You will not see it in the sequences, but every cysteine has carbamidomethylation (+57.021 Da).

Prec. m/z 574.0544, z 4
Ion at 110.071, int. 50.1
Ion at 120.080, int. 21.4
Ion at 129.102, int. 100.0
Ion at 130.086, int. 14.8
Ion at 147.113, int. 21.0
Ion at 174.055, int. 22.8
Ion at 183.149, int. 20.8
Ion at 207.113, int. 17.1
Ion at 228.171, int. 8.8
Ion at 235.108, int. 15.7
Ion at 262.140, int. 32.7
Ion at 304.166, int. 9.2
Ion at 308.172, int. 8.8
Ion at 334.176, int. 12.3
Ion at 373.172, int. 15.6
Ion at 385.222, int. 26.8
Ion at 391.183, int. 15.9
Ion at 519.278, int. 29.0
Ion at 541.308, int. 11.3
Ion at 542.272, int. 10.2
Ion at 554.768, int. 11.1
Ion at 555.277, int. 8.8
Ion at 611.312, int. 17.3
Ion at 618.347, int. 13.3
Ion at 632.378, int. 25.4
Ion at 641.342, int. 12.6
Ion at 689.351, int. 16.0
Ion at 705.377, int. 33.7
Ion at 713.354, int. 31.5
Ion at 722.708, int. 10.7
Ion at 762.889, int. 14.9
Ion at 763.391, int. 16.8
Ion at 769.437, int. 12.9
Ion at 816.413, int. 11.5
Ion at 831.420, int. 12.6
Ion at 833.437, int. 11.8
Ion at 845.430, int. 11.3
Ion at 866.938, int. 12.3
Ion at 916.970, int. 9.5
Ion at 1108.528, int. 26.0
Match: KVSFVAHVGFLGW[Dioxidation]QSVKEDK
Confidence: 0.90
Modified residues: dioxidation on W13
Elemental formula: C106H161N27O30
Calculated monoisotopic mass: 2292.1903 Da
Precursor mass error: -0.8 ppm
Cleavages seen: 14 of 19
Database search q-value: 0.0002
Residues the ladder does not order: K1-V2, S3-V5, G9-F10, G12-W13
Ions assigned: imm H (110.07), imm F (120.08), y1-18 (129.10), y1-17 (130.09), y1 (147.11), internal SF-28 (207.11), b2 (228.17), internal SF (235.11), y2 (262.14), internal VGF (304.17), internal VAH (308.17), internal VSF (334.18), y3-18 (373.17), b7^2 (385.22), y3 (391.18), y4 (519.28), y9^2 (554.77), y10^2 (611.31), y5 (618.35), b6 (632.38), y18^3 (689.35), y6 (705.38), y12^2 (713.35), y13^2 (762.89), y13^2+i (763.39), b7 (769.44), y7-17 (816.41), y14^2 (831.42), y7 (833.44), y15^2 (866.94), y9 (1108.53)

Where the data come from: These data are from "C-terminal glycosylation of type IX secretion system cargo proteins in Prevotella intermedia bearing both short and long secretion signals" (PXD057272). organism=Prevotella intermedia ATCC 25611 = DSM 20706. Sample conditions: strain: ATCC 25611; medium: brain-heart infusion and tryptic soy broth with hemin, vitamin K and cysteine; time: 24 h growth. Enzyme used for proteolysis: trypsin. Recorded on Orbitrap Fusion Lumos.